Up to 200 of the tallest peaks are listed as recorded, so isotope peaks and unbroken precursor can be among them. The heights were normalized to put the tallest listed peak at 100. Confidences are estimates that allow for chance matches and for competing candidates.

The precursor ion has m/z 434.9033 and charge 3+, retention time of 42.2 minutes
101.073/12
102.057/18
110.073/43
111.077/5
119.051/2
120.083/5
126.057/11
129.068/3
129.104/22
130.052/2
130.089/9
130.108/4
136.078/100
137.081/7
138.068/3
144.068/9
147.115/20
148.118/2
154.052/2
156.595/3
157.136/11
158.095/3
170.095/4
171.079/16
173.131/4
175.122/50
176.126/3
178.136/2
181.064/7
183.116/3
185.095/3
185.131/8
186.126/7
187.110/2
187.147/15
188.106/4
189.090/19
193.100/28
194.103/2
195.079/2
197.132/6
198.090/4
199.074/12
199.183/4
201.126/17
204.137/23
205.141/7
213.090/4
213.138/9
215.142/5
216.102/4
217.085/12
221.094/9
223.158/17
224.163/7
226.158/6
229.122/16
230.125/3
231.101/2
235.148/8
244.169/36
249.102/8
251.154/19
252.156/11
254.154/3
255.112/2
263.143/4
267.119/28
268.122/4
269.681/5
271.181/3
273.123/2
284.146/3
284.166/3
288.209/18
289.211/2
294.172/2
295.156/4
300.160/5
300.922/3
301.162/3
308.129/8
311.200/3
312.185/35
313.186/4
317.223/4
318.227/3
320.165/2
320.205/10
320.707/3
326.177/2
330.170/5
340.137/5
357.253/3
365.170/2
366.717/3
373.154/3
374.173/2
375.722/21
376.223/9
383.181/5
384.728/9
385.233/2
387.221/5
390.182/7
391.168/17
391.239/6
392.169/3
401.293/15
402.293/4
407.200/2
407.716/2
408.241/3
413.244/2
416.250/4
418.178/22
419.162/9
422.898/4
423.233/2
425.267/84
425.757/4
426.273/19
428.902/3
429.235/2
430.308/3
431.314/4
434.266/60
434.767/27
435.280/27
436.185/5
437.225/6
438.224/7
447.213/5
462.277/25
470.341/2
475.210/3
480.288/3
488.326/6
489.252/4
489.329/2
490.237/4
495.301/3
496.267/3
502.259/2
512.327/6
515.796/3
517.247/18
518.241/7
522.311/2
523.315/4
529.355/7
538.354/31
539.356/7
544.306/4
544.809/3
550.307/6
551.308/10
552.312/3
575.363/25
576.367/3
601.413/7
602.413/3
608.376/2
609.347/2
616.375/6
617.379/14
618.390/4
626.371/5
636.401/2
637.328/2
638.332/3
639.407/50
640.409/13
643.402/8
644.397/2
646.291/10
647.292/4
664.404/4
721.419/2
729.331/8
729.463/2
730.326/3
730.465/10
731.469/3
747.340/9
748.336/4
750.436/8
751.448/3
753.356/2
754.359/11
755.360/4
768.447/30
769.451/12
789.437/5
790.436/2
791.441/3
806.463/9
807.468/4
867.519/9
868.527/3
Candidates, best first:
* QSGYVETILHR - almost certain, 99%
Formula: C57H91N17O18; Error: +11.7 ppm; Matched intensity: 42%; Source protein: DNA polymerase I (polA, A0A1D2LXK9); Position in protein: 762-772; Neutral mass: 1301.688 Da
Annotation: 175.122 y1 | 312.185 y2 | 156.595 y2 2+ | 425.267 y3 | 213.138 y3 2+ | 538.354 y4 | 269.681 y4 2+ | 639.407 y5 | 320.205 y5 2+ | 768.447 y6 | 384.728 y6 2+ | 867.519 y7 | 515.796 y8 2+ | 544.306 y9 2+ | 216.102 b2 | 273.123 b3 | 158.095 y1-NH3 | 294.172 y2-H2O | 295.156 y2-NH3 | 408.241 y3-NH3 | 311.200 y5-H2O 2+ | 750.436 y6-H2O | 375.722 y6-H2O 2+ | 198.090 b2-H2O | 199.074 b2-NH3 | 255.112 b3-H2O | 418.178 b4-H2O | 419.162 b4-NH3 | 517.247 b5-H2O | 646.291 b6-H2O | 747.340 b7-H2O | 101.073 a1 | 188.106 a2 | 428.902 precursor-H2O 3+ | 308.129 internal-SGY | 320.165 internal-GYV | 330.170 internal-VET | 407.200 internal-SGYV | 102.057 Imm-E | 110.073 Imm-H | 136.078 Imm-Y | 111.077 Imm-H 13C | 137.081 Imm-Y 13C | 176.126 y1 13C | 313.186 y2 13C | 320.707 y5 2+ 13C | 376.223 y6-H2O 2+ 13C | 385.233 y6 2+ 13C | 426.273 y3 13C | 429.235 precursor-H2O 3+ 13C | 539.356 y4 13C | 544.809 y9 2+ 13C | 640.409 y5 13C | 647.292 b6-H2O 13C | 769.451 y6 13C | 868.527 y7 13C
Another precursor seems to contribute: HLADLLGK, charge 2, m/z 433.76; its peaks: 147.115 y1 | 204.137 y2 | 251.154 b2 | 317.223 y3 | 430.308 y4 | 550.307 b5 | 616.375 y6 | 729.463 y7

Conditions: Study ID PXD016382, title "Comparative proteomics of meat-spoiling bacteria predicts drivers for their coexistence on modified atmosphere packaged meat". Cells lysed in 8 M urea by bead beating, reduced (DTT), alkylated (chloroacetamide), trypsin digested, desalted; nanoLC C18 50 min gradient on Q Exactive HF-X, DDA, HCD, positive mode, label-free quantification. Conditions of this sample: material: bacterial cells; medium: meat simulation medium; time: exponential growth phase. Enzymatic digestion was performed using trypsin. MS2 spectra: HCD, acquired on Q Exactive HF-X.